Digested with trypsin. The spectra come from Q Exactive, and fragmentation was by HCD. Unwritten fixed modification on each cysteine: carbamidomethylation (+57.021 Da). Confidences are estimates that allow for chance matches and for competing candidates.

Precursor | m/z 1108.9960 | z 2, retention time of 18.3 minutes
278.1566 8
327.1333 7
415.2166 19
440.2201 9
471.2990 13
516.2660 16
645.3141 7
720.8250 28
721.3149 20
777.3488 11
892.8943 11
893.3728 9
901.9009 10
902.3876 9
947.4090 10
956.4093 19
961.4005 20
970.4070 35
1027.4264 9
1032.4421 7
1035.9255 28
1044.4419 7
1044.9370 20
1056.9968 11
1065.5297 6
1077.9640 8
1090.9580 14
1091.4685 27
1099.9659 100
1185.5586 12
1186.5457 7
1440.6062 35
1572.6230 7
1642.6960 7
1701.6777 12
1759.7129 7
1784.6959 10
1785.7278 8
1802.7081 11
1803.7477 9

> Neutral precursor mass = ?
From (m/z − 1.00728) × 2 we get 2215.977 Da.

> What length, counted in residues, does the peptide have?
Length: 18 residues.

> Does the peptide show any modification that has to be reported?
No modifications to list.

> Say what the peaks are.
278.1566 y2, 415.2166 y3, 516.2660 y4, 645.3141 y5, 1032.4421 y8, 1440.6062 y11, 720.8250 y11++, 1759.7129 y14, 1044.4419 y17++, 777.3488 b7, 1185.5586 b10, 1701.6777 b14, 901.9009 b15++, 970.4070 b16++, 1035.9255 b17++, 327.1333 b3-H2O, 440.2201 b4-H2O, 1785.7278 b15-NH3, 892.8943 b15-H2O++, 893.3728 b15-NH3++, 961.4005 b16-H2O++, 1027.4264 b17-NH3++, 1099.9659 parent-H2O++

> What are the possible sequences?
EQSIFGDHRDEEEETHMK, firm